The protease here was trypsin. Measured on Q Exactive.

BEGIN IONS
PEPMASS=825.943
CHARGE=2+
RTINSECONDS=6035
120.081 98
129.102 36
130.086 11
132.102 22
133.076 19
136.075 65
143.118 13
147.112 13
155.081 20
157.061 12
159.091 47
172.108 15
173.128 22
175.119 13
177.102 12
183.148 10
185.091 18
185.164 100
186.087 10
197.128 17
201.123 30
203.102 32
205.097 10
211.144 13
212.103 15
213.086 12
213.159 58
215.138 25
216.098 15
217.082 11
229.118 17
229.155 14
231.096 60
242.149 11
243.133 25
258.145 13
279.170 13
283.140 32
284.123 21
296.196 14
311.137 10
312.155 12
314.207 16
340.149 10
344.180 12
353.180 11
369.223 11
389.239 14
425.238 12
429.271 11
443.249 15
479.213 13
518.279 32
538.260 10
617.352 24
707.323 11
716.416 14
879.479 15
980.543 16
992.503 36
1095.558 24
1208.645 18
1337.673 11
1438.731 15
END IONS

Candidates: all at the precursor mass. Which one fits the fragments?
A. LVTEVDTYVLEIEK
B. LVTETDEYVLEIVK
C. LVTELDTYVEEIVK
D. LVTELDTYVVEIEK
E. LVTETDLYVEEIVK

D, that is, LVTELDTYVVEIEK.

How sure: 99%
Fragment assignments: 185.164: a2, 136.075: immonium Y, 213.159: b2, 129.102: y1-H2O, 518.279: y4, 1095.558: y9, 617.352: y5, 1208.645: y10, 980.543: y8, 314.207: b3, 1438.731: y12, 879.479: y7, 443.249: b4, 716.416: y6, 389.239: y3, 296.196: b3-H2O, 147.112: y1, 479.213: internal DTYV, 258.145: y2-H2O, 425.238: b4-H2O, 344.180: internal TEL, 130.086: y1-NH3, 1337.673: y11